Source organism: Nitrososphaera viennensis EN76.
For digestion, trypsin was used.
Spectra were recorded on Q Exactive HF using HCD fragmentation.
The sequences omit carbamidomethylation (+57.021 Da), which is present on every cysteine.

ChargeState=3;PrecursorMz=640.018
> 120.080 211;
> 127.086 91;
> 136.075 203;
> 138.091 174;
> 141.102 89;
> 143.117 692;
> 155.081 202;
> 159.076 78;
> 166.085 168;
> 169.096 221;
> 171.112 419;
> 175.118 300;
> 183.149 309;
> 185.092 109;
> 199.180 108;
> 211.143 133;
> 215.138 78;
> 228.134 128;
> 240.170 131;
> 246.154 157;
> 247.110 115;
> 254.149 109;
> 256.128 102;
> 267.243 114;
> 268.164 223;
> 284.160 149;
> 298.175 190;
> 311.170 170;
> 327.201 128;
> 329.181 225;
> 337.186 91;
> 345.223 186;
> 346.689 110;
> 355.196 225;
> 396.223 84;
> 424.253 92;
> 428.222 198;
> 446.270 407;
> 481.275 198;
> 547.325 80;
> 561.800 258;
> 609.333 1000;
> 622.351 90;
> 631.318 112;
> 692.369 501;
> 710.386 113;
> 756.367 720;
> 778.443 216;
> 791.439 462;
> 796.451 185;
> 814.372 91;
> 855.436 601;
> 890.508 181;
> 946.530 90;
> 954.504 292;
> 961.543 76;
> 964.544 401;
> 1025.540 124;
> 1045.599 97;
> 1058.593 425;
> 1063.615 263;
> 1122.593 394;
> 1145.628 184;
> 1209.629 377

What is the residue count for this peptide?
Peptide length = 19 residues.

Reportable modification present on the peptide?
Yes. Modification(s): oxidation on M14.

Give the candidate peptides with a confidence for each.
1. AVGTLGPISPAVVM(ox)YTVAR: 99%

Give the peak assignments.
internal GP-CO 127.086, Y immonium 136.075, internal PA-CO 141.102, a(2) 143.117, internal GP 155.081, internal GT 159.076, internal PA 169.096, b(2) 171.112, y(1) 175.118, internal PI-CO 183.149, internal SP 185.092, internal PI 211.143, internal TL 215.138, b(3) 228.134, y(2) 246.154, internal VM(ox) 247.110, internal SPA 256.128, internal LGP 268.164, internal PIS 298.175, b(4)-H2O 311.170, b(4) 329.181, y(3) 345.223, internal GPIS 355.196, y(7)-CH4SO++ 396.223, b(5)-H2O 424.253, y(7)++ 428.222, y(4) 446.270, b(6)-H2O 481.275, y(10)++ 561.800, y(5) 609.333, y(6)-CH4SO 692.369, y(13)++ 710.386, y(6) 756.367, b(9)-H2O 778.443, y(7)-CH4SO 791.439, b(9) 796.451, y(7) 855.436, y(8)-CH4SO 890.508, b(11)-H2O 946.530, y(8) 954.504, y(9)-CH4SO 961.543, b(11) 964.544, y(9) 1025.540, b(12)-H2O 1045.599, y(10)-CH4SO 1058.593, b(12) 1063.615, y(10) 1122.593, y(11)-CH4SO 1145.628, y(11) 1209.629

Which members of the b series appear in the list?
b2, b3, b4, b9, b11 and b12.